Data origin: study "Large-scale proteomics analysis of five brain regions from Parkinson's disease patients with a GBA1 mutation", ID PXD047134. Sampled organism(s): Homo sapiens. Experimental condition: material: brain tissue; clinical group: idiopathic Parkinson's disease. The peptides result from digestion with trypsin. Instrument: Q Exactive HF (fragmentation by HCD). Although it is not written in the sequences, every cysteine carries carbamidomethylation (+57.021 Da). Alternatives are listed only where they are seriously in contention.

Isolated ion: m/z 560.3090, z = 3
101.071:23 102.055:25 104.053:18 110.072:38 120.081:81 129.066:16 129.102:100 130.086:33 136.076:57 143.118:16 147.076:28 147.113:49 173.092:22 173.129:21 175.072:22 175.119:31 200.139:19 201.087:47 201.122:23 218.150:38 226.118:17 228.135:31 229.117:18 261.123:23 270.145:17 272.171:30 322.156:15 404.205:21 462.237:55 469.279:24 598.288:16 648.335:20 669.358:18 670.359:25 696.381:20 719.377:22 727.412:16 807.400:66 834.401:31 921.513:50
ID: SSLNLDKPLLHQDAK
Probability: 90%
Elemental formula: C73H123N21O24
Calculated mass: 1677.9050 Da
Precursor error: +0.1 ppm
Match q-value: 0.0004
Source protein: Disks large-associated protein 2 (DLGAP2, Q9P1A6)
Taxon: Homo sapiens
Order taken from the database: N4-K7, P8-L10, H11-D13
Peaks accounted for:
mz,ion
129.102,y1-H2O
921.513,y8
147.113,y1
218.150,y2
110.072,Imm-H
130.086,y1-NH3
147.076,a2
201.122,y2-NH3
101.071,Imm-Q
175.072,b2
696.381,y12++
200.139,y2-H2O
270.145,b3-H2O
598.288,y5